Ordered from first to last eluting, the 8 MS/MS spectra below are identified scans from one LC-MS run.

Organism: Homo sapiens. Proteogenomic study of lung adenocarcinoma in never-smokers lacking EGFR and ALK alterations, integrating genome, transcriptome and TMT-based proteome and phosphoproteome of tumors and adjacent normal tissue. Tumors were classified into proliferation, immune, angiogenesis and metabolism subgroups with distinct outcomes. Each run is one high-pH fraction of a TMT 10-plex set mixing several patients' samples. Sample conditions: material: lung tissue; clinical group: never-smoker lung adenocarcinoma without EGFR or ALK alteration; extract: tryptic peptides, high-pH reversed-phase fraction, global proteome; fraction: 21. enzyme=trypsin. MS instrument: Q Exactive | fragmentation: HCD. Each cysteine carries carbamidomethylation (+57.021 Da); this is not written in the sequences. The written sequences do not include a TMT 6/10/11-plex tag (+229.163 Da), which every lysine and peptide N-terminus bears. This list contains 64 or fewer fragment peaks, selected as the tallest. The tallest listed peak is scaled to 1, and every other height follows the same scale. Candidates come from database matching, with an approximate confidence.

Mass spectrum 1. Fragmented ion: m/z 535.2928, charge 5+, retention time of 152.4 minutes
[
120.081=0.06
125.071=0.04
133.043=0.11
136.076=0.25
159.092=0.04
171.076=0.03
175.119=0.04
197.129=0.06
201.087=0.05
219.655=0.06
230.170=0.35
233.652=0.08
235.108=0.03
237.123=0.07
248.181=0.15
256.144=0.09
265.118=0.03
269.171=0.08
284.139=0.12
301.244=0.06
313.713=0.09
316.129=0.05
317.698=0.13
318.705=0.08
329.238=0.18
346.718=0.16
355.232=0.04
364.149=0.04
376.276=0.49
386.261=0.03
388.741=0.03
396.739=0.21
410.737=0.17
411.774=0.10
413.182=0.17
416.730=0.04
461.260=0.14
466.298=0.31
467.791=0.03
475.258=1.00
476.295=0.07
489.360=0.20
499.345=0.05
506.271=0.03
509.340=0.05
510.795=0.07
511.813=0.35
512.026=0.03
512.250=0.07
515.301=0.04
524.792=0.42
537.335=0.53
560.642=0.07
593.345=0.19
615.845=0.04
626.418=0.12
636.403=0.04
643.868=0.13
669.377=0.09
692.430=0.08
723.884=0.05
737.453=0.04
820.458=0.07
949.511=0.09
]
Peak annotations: {"376.28": "y1+", "489.36": "y2+", "626.42": "y3+", "313.71": "y3++", "329.24": "b1+", "466.30": "b2+", "233.65": "b2++", "537.34": "b3+", "269.17": "b3++", "317.70": "b4++", "410.74": "b5++", "949.51": "b6+", "475.26": "b6++", "524.79": "b7++", "301.24": "a1+", "509.34": "a3+", "201.09": "internal-AE", "235.11": "internal-YA", "237.12": "internal-TY-CO", "256.14": "internal-PW-CO", "265.12": "internal-TY", "284.14": "internal-PW", "316.13": "internal-WE", "364.15": "internal-YAE", "413.18": "internal-PWE", "512.25": "internal-PWEV", "133.04": "C(cam) immonium", "136.08": "Y immonium", "159.09": "W immonium", "230.17": "tag ion"}
Likeliest peptide: VHAPWEVLCTYAEIM[+15.9949]HIK as its M+1 isotope
Reliability: 0.90
Also possible: -
Theoretical neutral mass: 2670.4068 Da
Protein's organism: Homo sapiens
Measured neutral mass: 2671.428 Da (M+1 peak)

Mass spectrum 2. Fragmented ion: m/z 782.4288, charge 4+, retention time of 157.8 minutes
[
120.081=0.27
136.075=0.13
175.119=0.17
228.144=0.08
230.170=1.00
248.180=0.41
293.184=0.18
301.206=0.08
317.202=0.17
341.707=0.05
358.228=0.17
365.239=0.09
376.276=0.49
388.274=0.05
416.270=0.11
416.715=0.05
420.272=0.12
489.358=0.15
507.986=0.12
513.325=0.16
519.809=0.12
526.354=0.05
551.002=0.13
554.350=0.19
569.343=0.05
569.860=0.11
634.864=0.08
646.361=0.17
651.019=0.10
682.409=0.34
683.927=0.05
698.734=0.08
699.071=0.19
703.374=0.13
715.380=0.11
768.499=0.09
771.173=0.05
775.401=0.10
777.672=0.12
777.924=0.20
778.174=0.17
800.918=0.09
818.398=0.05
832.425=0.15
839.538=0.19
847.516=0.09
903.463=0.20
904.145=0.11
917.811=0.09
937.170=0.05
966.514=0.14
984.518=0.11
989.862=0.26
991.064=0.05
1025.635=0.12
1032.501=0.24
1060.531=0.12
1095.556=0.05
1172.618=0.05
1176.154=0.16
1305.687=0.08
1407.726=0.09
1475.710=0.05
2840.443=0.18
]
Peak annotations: {"175.12": "y1+", "703.37": "y6+", "818.40": "y7+", "1060.53": "y9+", "1172.62": "y18++", "301.21": "b1+", "358.23": "b2+", "554.35": "b4+", "682.41": "b5+", "847.52": "b12++", "526.35": "a4+", "777.67": "parent-NH3++++", "120.08": "F immonium", "230.17": "tag ion", "777.92": "parent-NH3++++ iso1", "778.17": "parent-NH3++++ iso2"}
Likeliest peptide: AGPVQVLIVKDDHSFELDETALNR as its M+2 isotope
Reliability: 0.90
Also possible: -
Theoretical neutral mass: 3123.6970 Da
Protein's organism: Homo sapiens
Measured neutral mass: 3125.686 Da (M+2 peak)

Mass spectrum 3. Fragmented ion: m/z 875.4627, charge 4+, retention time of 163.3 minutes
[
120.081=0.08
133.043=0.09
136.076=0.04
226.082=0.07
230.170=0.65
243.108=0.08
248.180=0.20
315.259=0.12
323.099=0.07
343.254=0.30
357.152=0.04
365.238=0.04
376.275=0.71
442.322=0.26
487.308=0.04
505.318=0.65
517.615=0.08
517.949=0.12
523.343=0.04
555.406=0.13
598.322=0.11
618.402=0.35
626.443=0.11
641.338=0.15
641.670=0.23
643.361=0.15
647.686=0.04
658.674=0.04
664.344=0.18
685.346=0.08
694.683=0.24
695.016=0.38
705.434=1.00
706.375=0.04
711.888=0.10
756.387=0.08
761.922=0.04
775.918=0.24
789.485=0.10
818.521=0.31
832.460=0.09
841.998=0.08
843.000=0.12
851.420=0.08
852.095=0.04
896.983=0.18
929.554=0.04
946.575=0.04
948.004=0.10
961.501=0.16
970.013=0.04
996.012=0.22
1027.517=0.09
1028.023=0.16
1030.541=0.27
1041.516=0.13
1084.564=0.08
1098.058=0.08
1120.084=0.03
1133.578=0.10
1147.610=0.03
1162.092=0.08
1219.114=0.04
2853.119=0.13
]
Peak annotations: {"376.28": "y1+", "505.32": "y2+", "618.40": "y3+", "705.43": "y4+", "818.52": "y5+", "946.58": "y6+", "343.25": "b1+", "442.32": "b2+", "555.41": "b3+", "626.44": "b4+", "1030.54": "b7+", "643.36": "b9++", "711.89": "b10++", "775.92": "b11++", "517.62": "b11+++", "832.46": "b12++", "896.98": "b13++", "598.32": "b13+++", "961.50": "b14++", "641.34": "b14+++", "1041.52": "b15++", "694.68": "b15+++", "1098.06": "b16++", "1133.58": "b17++", "1162.09": "b18++", "1219.11": "b19++", "487.31": "y2-H2O+", "929.55": "y6-NH3+", "315.26": "a1+", "243.11": "internal-NQ", "357.15": "internal-NNQ", "133.04": "C(cam) immonium", "230.17": "tag ion", "517.95": "b11+++ iso1", "641.67": "b14+++ iso1", "695.02": "b15+++ iso1"}
Likeliest peptide: LVLACEDVRHQLEECLAGNNQLSLEK as its M+2 isotope
Reliability: 0.90
Also possible: LVLACEDVRHQLEECLAGNN[+0.9840]QLSLEK as its M+1 isotope (0.05)
Theoretical neutral mass: 3495.8220 Da
Protein's organism: Homo sapiens
Measured neutral mass: 3497.822 Da (M+2 peak)

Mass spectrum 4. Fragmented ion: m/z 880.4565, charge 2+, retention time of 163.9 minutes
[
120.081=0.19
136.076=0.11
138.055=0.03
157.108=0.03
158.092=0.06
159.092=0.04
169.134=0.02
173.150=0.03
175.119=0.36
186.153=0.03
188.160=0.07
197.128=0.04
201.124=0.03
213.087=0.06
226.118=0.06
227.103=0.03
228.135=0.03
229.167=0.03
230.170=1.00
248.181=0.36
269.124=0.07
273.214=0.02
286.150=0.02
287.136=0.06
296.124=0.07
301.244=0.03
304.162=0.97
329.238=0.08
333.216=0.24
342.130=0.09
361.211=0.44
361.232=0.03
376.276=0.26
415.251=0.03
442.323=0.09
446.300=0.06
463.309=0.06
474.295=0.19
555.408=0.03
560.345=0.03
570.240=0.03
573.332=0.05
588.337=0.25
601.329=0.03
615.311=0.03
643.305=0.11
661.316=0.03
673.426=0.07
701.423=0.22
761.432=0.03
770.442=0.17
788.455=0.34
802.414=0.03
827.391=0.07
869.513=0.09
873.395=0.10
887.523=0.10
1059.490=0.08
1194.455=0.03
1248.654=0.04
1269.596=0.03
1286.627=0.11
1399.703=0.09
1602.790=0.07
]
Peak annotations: {"175.12": "y1+", "304.16": "y2+", "661.32": "y5+", "873.40": "y7+", "1059.49": "y9+", "1286.63": "y11+", "1399.70": "y12+", "361.21": "b1+", "474.30": "b2+", "588.34": "b3+", "701.42": "b4+", "788.46": "b5+", "887.52": "b6+", "157.11": "y1-H2O+", "158.09": "y1-NH3+", "286.15": "y2-H2O+", "287.14": "y2-NH3+", "643.31": "y5-H2O+", "1269.60": "y11-NH3+", "770.44": "b5-H2O+", "869.51": "b6-H2O+", "333.22": "a1+", "446.30": "a2+", "560.35": "a3+", "673.43": "a4+", "169.13": "internal-VP-CO", "197.13": "internal-VP", "201.12": "internal-LS", "213.09": "internal-PD", "228.14": "internal-IN", "342.13": "internal-PDT[+27.9949]", "570.24": "internal-PDT[+27.9949]ID", "230.17": "tag ion"}
Likeliest peptide: MINLSVPDT[+27.9949]IDER
Reliability: 0.85
Also possible: none of these (0.15)
Theoretical neutral mass: 1758.9025 Da
Measured neutral mass: 1758.898 Da

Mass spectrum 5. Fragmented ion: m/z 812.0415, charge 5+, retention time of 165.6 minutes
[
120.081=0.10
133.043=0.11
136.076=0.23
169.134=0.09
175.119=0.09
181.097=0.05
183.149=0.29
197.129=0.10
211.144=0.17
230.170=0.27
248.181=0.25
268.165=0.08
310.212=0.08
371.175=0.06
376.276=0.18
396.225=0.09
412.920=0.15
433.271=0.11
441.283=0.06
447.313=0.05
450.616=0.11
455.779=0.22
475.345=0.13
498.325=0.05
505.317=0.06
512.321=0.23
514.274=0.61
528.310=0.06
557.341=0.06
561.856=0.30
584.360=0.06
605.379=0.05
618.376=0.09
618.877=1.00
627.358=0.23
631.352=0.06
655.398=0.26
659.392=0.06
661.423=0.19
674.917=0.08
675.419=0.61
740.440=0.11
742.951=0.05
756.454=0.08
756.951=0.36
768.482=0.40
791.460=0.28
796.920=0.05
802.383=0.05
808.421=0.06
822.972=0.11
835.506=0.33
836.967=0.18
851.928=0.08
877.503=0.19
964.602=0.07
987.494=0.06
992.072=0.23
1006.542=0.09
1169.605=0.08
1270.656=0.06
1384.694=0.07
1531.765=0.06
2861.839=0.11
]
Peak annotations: {"175.12": "y1+", "514.27": "y5+", "627.36": "y6+", "740.44": "y7+", "877.50": "y8+", "1006.54": "y9+", "1169.61": "y10+", "1270.66": "y11+", "1384.69": "y12+", "1531.77": "y13+", "987.49": "y18++", "455.78": "b4++", "512.32": "b5++", "561.86": "b6++", "618.88": "b7++", "412.92": "b7+++", "675.42": "b8++", "450.62": "b8+++", "756.95": "b9++", "836.97": "b10++", "183.15": "internal-PI-CO", "211.14": "internal-PI", "268.17": "internal-LPG", "310.21": "internal-PIV", "371.18": "internal-CPI", "120.08": "F immonium", "133.04": "C(cam) immonium", "136.08": "Y immonium", "230.17": "tag ion"}
Likeliest peptide: KGHELVNIYCPIVVSNAGLFNTYEHLLPGNAR as its M+2 isotope
Reliability: 0.99
Also possible: -
Theoretical neutral mass: 4053.1664 Da
Protein's organism: Homo sapiens
Measured neutral mass: 4055.171 Da (M+2 peak)

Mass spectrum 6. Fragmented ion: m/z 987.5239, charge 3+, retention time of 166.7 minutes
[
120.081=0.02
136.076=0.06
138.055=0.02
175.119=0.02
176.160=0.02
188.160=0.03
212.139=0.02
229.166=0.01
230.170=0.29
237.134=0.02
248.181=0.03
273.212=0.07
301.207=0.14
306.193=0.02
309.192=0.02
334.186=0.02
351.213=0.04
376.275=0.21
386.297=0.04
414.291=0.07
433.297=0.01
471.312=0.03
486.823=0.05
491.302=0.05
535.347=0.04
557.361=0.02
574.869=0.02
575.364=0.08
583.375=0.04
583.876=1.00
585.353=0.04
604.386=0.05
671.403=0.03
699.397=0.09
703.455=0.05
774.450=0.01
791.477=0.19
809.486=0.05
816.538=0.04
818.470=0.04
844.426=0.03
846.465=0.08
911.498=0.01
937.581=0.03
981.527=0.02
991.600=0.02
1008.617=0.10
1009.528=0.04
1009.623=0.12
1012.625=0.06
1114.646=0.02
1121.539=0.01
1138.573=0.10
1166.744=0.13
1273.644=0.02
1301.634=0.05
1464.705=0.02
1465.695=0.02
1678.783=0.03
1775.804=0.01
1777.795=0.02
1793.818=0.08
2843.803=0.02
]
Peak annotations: {"376.28": "y1+", "491.30": "y2+", "604.39": "y3+", "703.46": "y4+", "816.54": "y5+", "486.82": "y6++", "535.35": "y7++", "1166.74": "y8+", "583.88": "y8++", "911.50": "y13++", "1273.64": "y19++", "301.21": "b1+", "414.29": "b2+", "471.31": "b3+", "585.35": "b4+", "699.40": "b5+", "846.47": "b6+", "1009.53": "b7+", "1138.57": "b8+", "1301.63": "b9+", "1464.71": "b10+", "1678.78": "b12+", "1793.82": "b13+", "574.87": "y8-H2O++", "575.36": "y8-NH3++", "1121.54": "b8-NH3+", "1775.80": "b13-H2O+", "273.21": "a1+", "386.30": "a2+", "557.36": "a4+", "671.40": "a5+", "818.47": "a6+", "351.21": "internal-PPR", "120.08": "F immonium", "136.08": "Y immonium", "230.17": "tag ion", "1465.70": "b10+ iso1"}
Likeliest peptide: ALGNNFYEYYVDDPPRIVLDK as its M+1 isotope
Reliability: 0.99
Also possible: -
Theoretical neutral mass: 2958.5533 Da
Protein's organism: Homo sapiens
Measured neutral mass: 2959.550 Da (M+1 peak)

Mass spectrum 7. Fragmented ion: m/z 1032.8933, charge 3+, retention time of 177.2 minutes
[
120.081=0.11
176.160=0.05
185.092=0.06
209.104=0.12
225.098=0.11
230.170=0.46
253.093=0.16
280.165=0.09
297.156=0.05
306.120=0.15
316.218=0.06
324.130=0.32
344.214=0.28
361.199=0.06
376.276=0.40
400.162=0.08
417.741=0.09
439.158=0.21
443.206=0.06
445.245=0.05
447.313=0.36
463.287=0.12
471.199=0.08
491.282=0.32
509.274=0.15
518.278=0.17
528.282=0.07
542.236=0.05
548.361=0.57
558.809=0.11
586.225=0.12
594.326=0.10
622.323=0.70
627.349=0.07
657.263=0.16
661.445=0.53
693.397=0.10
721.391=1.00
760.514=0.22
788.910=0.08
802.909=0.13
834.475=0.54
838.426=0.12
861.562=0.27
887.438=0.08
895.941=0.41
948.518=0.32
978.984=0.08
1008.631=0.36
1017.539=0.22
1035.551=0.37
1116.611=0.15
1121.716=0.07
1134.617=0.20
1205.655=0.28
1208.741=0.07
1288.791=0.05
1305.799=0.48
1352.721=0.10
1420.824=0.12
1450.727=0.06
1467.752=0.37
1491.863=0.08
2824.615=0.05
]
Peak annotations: {"376.28": "y1+", "447.31": "y2+", "548.36": "y3+", "661.45": "y4+", "760.51": "y5+", "861.56": "y6+", "1008.63": "y7+", "1121.72": "y8+", "1208.74": "y9+", "1305.80": "y10+", "1420.82": "y11+", "1491.86": "y12+", "344.21": "b1+", "491.28": "b2+", "622.32": "b3+", "721.39": "b4+", "834.48": "b5+", "948.52": "b6+", "1035.55": "b7+", "1134.62": "b8+", "1205.66": "b9+", "1352.72": "b10+", "1467.75": "b11+", "802.91": "b12++", "838.43": "b13++", "895.94": "b14++", "1017.54": "b7-H2O+", "1116.61": "b8-H2O+", "1450.73": "b11-NH3+", "978.98": "b16-H2O++", "316.22": "a1+", "463.29": "a2+", "594.33": "a3+", "693.40": "a4+", "185.09": "internal-PS", "209.10": "internal-HA", "225.10": "internal-DH-CO", "253.09": "internal-DH", "324.13": "internal-DHA", "400.16": "internal-FDH", "439.16": "internal-DHAD", "445.25": "internal-PSIF", "471.20": "internal-AFDH", "120.08": "F immonium", "230.17": "tag ion"}
Likeliest peptide: NFMVINSVAFDHADPSIFTVLTAK as its M+1 isotope
Reliability: 0.99
Also possible: -
Theoretical neutral mass: 3094.6567 Da
Protein's organism: Homo sapiens
Measured neutral mass: 3095.658 Da (M+1 peak)

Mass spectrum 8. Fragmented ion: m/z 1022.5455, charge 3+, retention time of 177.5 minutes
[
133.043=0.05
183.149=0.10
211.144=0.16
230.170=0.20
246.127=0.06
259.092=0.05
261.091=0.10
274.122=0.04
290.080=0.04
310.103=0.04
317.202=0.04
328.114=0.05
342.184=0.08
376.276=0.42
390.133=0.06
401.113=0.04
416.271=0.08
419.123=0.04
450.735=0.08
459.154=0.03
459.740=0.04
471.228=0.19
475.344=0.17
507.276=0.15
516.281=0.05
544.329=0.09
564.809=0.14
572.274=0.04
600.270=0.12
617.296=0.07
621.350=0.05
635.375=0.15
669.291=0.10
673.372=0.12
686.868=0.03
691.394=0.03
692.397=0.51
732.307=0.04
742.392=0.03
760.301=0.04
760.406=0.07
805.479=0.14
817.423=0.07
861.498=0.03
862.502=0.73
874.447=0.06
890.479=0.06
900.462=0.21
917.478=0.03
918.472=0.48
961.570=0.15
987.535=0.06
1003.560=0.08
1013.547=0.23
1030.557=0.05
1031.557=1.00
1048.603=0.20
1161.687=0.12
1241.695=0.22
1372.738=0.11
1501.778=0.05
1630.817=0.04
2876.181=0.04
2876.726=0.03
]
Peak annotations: {"376.28": "y1+", "475.34": "y2+", "635.38": "y3+", "692.40": "y4+", "805.48": "y5+", "862.50": "y6+", "961.57": "y7+", "1048.60": "y8+", "1161.69": "y9+", "317.20": "b1+", "416.27": "b2+", "544.33": "b3+", "673.37": "b4+", "760.41": "b5+", "817.42": "b6+", "918.47": "b7+", "1031.56": "b8+", "1241.70": "b10+", "1372.74": "b11+", "1501.78": "b12+", "1630.82": "b13+", "742.39": "b5-H2O+", "900.46": "b7-H2O+", "1013.55": "b8-H2O+", "890.48": "a7+", "1003.56": "a8+", "183.15": "internal-LP-CO", "211.14": "internal-LP", "246.13": "internal-CI-CO", "259.09": "internal-EE", "261.09": "internal-ME", "274.12": "internal-CI", "290.08": "internal-EC", "342.18": "internal-PLM", "390.13": "internal-MEE", "401.11": "internal-EEC-H2O", "419.12": "internal-EEC", "471.23": "internal-PLME", "600.27": "internal-PLMEE", "760.30": "internal-PLMEEC", "133.04": "C(cam) immonium", "230.17": "tag ion"}
Likeliest peptide: SVQESGTLPLMEECILSVGIGCVK as its M+1 isotope
Reliability: 0.99
Also possible: -
Theoretical neutral mass: 3063.6060 Da
Protein's organism: Homo sapiens
Measured neutral mass: 3064.615 Da (M+1 peak)